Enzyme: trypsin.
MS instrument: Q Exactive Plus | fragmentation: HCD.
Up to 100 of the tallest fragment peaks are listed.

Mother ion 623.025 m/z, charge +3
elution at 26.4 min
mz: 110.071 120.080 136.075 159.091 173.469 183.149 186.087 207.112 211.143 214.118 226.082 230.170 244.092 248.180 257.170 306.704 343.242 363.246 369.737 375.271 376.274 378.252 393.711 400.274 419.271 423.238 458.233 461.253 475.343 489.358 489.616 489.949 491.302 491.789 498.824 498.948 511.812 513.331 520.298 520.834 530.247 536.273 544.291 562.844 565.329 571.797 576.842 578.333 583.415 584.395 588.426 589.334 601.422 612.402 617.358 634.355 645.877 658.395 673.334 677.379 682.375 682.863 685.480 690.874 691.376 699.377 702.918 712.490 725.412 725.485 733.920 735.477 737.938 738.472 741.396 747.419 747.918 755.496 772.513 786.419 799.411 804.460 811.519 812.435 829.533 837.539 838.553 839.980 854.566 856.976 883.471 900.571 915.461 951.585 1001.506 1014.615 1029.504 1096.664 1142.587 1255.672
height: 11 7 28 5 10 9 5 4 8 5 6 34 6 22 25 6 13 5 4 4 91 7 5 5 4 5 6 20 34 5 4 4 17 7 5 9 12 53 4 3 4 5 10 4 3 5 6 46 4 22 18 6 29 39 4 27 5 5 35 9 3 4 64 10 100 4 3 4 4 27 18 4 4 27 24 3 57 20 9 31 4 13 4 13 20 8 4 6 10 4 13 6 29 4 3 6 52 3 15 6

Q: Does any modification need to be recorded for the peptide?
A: Yes. Mods: a TMT 6/10/11-plex tag on the N-terminus and a TMT 6/10/11-plex tag on K12.

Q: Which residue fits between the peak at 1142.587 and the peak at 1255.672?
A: A difference of 113.085 is observed; it matches leucine or isoleucine (L/I), residue mass 113.084.

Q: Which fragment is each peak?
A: 376.274 [y1 +K(tmt)]; 513.331 [y2 +H]; 257.170 [y2²⁺]; 612.402 [y3 +V]; 306.704 [y3²⁺]; 725.485 [y4 +L]; 363.246 [y4²⁺]; 544.291 [b3 +(tmt)-QAD]; 673.334 [b4 +E]; 786.419 [b5 +I]; 915.461 [b6 +E]; 1029.504 [b7 +N]; 1142.587 [b8 +I]; 1255.672 [b9 +L]; 1001.506 [a7]; 110.071 [imm(H)]; 230.170 [whole tag]

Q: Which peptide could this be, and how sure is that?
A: {"(tmt)-QADEIENILVHK(tmt)": "firm"}

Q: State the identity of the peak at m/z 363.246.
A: Identity of m/z 363.246: y4²⁺ - the last 4 residues (LVHK), charge 2+.

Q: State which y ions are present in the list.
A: y1, y2, y3 and y4.